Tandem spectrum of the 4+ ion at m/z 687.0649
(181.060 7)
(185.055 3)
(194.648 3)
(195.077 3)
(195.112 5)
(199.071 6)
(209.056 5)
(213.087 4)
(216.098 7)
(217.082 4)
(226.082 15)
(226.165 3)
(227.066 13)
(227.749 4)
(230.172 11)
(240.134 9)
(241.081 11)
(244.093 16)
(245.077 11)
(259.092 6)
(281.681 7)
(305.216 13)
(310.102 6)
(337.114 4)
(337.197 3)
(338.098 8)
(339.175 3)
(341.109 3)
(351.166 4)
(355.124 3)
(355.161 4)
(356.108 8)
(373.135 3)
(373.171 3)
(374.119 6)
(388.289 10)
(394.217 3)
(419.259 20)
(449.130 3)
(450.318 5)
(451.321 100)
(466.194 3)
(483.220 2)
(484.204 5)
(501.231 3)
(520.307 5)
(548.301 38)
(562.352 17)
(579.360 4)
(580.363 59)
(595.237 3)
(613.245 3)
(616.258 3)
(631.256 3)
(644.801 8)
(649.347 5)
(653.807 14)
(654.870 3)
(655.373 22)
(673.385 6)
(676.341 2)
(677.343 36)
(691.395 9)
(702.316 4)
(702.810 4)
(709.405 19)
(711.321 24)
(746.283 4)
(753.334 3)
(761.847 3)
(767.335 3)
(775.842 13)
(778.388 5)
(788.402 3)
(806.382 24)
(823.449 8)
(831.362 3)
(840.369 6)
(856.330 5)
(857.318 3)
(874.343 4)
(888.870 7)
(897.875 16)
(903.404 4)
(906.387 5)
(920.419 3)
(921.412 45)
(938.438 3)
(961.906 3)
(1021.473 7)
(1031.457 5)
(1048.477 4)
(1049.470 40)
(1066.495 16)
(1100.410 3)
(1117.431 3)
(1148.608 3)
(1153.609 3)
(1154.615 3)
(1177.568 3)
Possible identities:
* NEEEDQK(tmtpro)EDEEDQNEEK(tmtpro), 99%
PTMs: a TMTpro tag on K7 and a TMTpro tag on K17
Formula: C98[13C]14H175N25[15N]4O50
Monoisotopic mass: 2744.2394 Da
Intensity explained: 48%
Bonds covered: 12 of 16
Protein: High mobility group nucleosome-binding domain-containing protein 5 (HMGN5, P82970)
Position in protein: 125-141
Species: Homo sapiens
Order not fixed by the main ion series: N1-E2, E4-K7
What each peak is:
216.098,a2
217.082,int ED-CO
226.082,b2-H2O
226.165,y1++
227.066,b2-NH3
241.081,int EE-H2O
244.093,b2
245.077,int ED
259.092,int EE
281.681,y2-H2O++
305.216,cleaved tag
355.124,b3-H2O
356.108,b3-NH3
373.135,b3
374.119,int EED
451.321,y1
562.352,y2-H2O
580.363,y2
644.801,b8-H2O++
653.807,b8++
691.395,y3-H2O
702.316,b9-H2O++
702.810,b9-NH3++
709.405,y3
711.321,b9++
767.335,b10-NH3++
775.842,b10++
823.449,y4
831.362,b11-H2O++
840.369,b11++
888.870,b12-H2O++
897.875,b12++
961.906,b13++
1177.568,b7

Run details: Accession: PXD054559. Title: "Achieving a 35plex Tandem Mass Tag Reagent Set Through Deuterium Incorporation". Sampled organism(s): Homo sapiens. Conditions of this sample: material: cells. The proteins underwent trypsin digestion. The fragments were produced by HCD.